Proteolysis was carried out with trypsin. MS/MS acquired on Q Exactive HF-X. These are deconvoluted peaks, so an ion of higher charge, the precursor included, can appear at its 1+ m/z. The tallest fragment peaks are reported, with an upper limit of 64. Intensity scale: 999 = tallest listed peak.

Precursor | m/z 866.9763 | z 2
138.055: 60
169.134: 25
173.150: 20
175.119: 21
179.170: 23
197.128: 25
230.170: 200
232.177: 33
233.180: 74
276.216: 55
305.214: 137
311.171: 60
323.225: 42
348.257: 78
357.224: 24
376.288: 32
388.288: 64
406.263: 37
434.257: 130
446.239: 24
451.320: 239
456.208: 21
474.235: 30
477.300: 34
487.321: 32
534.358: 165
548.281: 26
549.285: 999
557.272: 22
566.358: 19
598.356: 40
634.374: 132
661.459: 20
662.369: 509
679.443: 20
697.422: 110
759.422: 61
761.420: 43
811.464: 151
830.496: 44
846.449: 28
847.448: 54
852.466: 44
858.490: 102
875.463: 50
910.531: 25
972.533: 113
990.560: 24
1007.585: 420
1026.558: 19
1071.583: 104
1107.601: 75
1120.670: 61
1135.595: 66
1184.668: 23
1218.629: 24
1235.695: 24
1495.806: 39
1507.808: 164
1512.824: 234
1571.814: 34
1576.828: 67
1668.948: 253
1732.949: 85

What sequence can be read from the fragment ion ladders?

Since the precursor at m/z 866.9763 has charge 2+, its neutral mass is 1731.938 Da.

The y ions, taken from the C-terminus, build up from water plus a proton (19.018):
y1 451.320: +432.302 = K(+304.21)
y2 598.356: +147.036 = M(+15.99)
y3 761.420: +163.064 = Y
y4 875.463: +114.043 = N
y6 1071.583: +196.120 = a gap that fits P + V (order open)
y7 1184.668: +113.085 = L/I
How far from the last y ion to MH+? 548.28 = a gap that fits D + E, or M(+15.99) + P, after taking off the terminal +304.21 (order open)

Reading from the N-terminal end, the b series starts at a proton (1.007):
b1 434.257: +433.250 = E with the terminal +304.21
b2 549.285: +115.028 = D
b3 662.369: +113.084 = L/I
b4 759.422: +97.053 = P
b5 858.490: +99.068 = V
b6 972.533: +114.043 = N
b7 1135.595: +163.062 = Y
Delta (MH+ - H2O - last b): 579.34 = a gap that fits K(+304.21) + M(+15.99) (order open)

The matching peptide is (tmtpro)-EDIPVNYM(ox)K(tmtpro); 1731.936 Da is its calculated mass. The steps do not tell L from I, so the letters chosen there are not shown by the ladders.

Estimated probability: 99%
Peak annotations: internal PV-CO = 169.13, internal PV = 197.13, whole tag = 305.21, internal PVN = 311.17, a1 = 406.26, b1 = 434.26, y1 = 451.32, internal PVNY = 474.24, y2-CH4SO = 534.36, b2 = 549.29, y2 = 598.36, a3 = 634.37, b3 = 662.37, y3-CH4SO = 697.42, b4 = 759.42, y3 = 761.42, y4-CH4SO = 811.46, a5 = 830.50, b5 = 858.49, y4 = 875.46, y5-CH4SO = 910.53, b6 = 972.53, y6-CH4SO = 1007.59, y6 = 1071.58, a7 = 1107.60, y7-CH4SO = 1120.67, b7 = 1135.60, y7 = 1184.67, b8-CH4SO = 1218.63, y8-CH4SO = 1235.70, parent = 1732.95